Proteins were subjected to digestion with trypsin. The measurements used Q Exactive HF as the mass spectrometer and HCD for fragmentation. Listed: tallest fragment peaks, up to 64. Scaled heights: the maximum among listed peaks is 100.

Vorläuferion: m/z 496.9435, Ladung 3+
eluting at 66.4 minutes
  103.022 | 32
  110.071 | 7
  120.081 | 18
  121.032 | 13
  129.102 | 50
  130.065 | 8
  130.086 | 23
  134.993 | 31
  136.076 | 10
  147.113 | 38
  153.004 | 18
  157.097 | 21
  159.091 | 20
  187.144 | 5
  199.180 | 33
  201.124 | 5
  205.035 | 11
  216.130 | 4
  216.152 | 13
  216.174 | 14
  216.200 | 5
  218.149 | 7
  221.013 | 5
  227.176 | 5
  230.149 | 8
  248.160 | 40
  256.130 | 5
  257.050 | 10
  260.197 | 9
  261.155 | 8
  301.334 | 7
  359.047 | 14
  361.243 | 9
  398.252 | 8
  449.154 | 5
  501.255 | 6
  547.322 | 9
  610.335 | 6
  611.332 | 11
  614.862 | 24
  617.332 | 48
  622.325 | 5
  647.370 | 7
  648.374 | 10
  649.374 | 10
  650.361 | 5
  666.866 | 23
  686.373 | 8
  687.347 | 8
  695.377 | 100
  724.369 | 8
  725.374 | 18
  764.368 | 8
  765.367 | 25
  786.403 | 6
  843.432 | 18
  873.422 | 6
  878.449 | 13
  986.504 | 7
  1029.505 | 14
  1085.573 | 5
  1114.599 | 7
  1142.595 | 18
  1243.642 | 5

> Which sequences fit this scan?
VGVSSRINEWLTK
P(correct): 0.99

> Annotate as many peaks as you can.
695.377: y12++; 129.102: a2+; 617.332: y10++; 248.160: y2+; 147.113: y1+; 130.086: y1-NH3+; 666.866: y11++; 157.097: b2+; 159.091: imm(W); 547.322: y4+; 361.243: y3+; 686.373: y12-H2O++; 230.149: y2-H2O+

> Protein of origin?
Caldesmon 1 (Cald1, E9QA15), residues 715 to 727.